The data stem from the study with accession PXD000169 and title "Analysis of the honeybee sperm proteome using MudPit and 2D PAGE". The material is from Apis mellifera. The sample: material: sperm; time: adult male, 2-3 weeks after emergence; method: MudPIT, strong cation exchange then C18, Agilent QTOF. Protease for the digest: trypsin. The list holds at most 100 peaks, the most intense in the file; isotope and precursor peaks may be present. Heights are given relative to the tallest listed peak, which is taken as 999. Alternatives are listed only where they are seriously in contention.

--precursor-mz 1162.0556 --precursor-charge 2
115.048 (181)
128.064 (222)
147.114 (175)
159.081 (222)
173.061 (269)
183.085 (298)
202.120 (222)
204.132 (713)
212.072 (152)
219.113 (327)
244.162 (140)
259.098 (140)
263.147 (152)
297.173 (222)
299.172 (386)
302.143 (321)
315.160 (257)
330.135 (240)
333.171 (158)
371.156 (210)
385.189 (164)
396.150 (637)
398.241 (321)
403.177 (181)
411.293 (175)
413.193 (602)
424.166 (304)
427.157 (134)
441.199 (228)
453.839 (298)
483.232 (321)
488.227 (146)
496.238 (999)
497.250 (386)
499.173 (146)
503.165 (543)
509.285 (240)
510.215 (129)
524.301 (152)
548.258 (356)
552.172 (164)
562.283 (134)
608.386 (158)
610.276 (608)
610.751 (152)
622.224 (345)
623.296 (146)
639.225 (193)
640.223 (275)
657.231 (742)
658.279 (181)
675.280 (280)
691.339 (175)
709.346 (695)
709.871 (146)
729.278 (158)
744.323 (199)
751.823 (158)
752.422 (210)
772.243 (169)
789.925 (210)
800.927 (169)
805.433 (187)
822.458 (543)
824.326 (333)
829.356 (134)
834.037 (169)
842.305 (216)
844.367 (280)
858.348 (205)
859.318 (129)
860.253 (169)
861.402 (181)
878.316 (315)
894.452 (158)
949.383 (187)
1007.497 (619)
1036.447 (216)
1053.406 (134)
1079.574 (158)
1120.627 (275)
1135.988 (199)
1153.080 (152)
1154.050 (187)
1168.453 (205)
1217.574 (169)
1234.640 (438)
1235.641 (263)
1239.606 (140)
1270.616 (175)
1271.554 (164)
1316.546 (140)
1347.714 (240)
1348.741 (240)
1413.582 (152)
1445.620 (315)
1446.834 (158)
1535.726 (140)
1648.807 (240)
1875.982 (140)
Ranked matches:
1) SGGQTDEDSVINLNAIVNYEGK (secure, 99%)
Monoisotopic mass: 2322.0975 Da; Precursor mass error: -0.4 ppm; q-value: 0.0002; From protein: Fructose-bisphosphate aldolase (LOC725455, A0A7M7MTN4); Precursor neutral mass: 2322.097 Da; Specificity: one end was not made by the enzyme
Annotated peaks:
- 147.114: y1
- 204.132: y2
- 299.172: int(LNA)
- 302.143: a4
- 315.160: y3-H2O
- 330.135: b4
- 333.171: y3
- 398.241: int(NAIV)
- 413.193: b5-H2O
- 496.238: y4
- 497.250: y4 isotope
- 610.276: y5
- 657.231: b7-H2O
- 675.280: b7
- 691.339: y6-H2O
- 709.346: y6
- 772.243: b8-H2O
- 805.433: y7-NH3
- 822.458: y7
- 859.318: b9-H2O
- 860.253: b9-NH3
- 1007.497: y9
- 1120.627: y10
- 1153.080: parent-H2O++
- 1217.574: y11-NH3
- 1234.640: y11
- 1235.641: y11 isotope
- 1316.546: b13
- 1347.714: y12
- 1413.582: b14-NH3
- 1446.834: y13
- 1648.807: y15